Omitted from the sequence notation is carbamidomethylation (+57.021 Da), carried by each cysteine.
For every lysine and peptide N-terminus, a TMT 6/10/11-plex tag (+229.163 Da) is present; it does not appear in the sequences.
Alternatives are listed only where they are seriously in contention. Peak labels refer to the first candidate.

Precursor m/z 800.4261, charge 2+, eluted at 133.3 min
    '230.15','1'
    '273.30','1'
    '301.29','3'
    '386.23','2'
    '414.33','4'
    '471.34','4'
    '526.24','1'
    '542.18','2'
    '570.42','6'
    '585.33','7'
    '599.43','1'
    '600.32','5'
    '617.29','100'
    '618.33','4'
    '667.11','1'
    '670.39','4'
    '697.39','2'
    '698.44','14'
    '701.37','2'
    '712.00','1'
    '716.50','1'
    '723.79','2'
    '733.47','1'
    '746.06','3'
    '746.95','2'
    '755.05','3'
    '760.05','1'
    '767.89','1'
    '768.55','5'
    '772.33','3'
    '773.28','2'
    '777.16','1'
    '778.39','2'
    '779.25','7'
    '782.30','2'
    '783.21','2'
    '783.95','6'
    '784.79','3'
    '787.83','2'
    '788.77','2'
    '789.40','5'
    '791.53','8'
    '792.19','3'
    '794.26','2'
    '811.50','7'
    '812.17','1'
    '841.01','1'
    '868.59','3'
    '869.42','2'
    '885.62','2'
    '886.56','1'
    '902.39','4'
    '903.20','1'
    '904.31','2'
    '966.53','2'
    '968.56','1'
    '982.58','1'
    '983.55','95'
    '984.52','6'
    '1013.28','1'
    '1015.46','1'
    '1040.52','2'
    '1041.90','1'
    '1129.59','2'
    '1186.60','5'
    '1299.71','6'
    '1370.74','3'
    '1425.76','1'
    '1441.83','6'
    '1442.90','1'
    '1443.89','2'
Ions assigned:
617.29: y5
789.40: y7
902.39: y8
1186.60: y11
1299.71: y12
301.29: b1
414.33: b2
471.34: b3
585.33: b4
698.44: b5
811.50: b6
868.59: b7
983.55: b8
1040.52: b9
1425.76: b12
542.18: y4-18
600.32: y5-17
772.33: y7-17
670.39: a5
791.53: precursor-18(2+)
618.33: y5+i
869.42: b7+i
903.20: y8+i
984.52: b8+i
Putative peptide: ALGNIIGDGPQCR
Confidence in the match: very strong
Runners-up: none in contention
Modifications: only the fixed ones | Calculated monoisotopic mass: 1598.8402 Da | Precursor error: -1.6 ppm | Matched intensity: 74% | Cleavages seen: 10 of 12 | Cleavage: one end was not made by the enzyme

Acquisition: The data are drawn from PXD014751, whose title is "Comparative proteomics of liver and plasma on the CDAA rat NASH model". This one is from Rattus norvegicus. Sample conditions: strain: Han Wistar (RjHan:WI); time: 12 weeks on diet; diet: CDAA and CSAA animals mixed in one TMT plex. The proteins were cleaved with trypsin. How were the spectra acquired? On Orbitrap Fusion Lumos, using CID. Fragment tolerance: 0.5 m/z.